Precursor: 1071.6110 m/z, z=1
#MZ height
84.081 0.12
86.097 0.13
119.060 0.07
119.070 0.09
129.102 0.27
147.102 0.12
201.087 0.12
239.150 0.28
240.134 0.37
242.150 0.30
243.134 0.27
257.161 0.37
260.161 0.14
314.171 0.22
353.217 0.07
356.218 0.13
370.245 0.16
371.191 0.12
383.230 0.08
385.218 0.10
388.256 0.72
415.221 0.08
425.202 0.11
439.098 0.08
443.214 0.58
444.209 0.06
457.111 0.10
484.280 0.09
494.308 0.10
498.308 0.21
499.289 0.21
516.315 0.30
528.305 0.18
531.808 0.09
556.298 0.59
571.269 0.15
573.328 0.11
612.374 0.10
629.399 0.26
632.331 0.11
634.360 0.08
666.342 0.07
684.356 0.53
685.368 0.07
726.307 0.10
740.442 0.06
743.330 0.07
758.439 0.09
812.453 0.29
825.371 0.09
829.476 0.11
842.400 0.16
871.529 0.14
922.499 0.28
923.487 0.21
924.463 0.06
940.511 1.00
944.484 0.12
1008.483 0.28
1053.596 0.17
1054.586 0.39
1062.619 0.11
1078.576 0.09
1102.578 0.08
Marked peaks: {"imm K-17": 84.081, "imm L/I": 86.097, "b2": 201.087, "y2-18": 242.150, "int EL": 243.134, "int QK": 257.161, "y2": 260.161, "b3": 314.171, "int LEL": 356.218, "y3-18": 370.245, "int ELQ": 371.191, "int QKQ": 385.218, "y3": 388.256, "a4": 415.221, "b4-18": 425.202, "b4": 443.214, "int LELQ": 484.280, "y4-18": 498.308, "y4-17": 499.289, "y4": 516.315, "a5": 528.305, "b5": 556.298, "y5-17": 612.374, "y5": 629.399, "b6-18": 666.342, "b6": 684.356, "y6": 758.439, "b7": 812.453, "y7": 871.529, "b8-18": 922.499, "b8-17": 923.487, "b8": 940.511, "p-18": 1053.596, "p-17": 1054.586}
Peptide: AELELQKQL [0.90]
Intensity explained: 71%
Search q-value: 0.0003
Source protein: U4/U6.U5 tri-snRNP-associated protein 1 (SART1, O43290)
Location: 495-503
Species: Homo sapiens

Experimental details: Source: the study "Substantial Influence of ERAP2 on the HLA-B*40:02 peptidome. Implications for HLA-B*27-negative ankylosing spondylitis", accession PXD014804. Sample from Homo sapiens. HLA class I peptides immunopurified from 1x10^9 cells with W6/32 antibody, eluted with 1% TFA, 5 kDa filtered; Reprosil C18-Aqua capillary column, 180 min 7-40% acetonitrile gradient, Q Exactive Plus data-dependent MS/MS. Recorded for this sample: strain: HMy2.C1R transfected with HLA-B*40:02; material: B lymphoblastoid cells; extract: HLA class I-bound peptides (W6/32 immunoaffinity, acid elution). Prep note: protease digestion skipped. Fragmentation = HCD.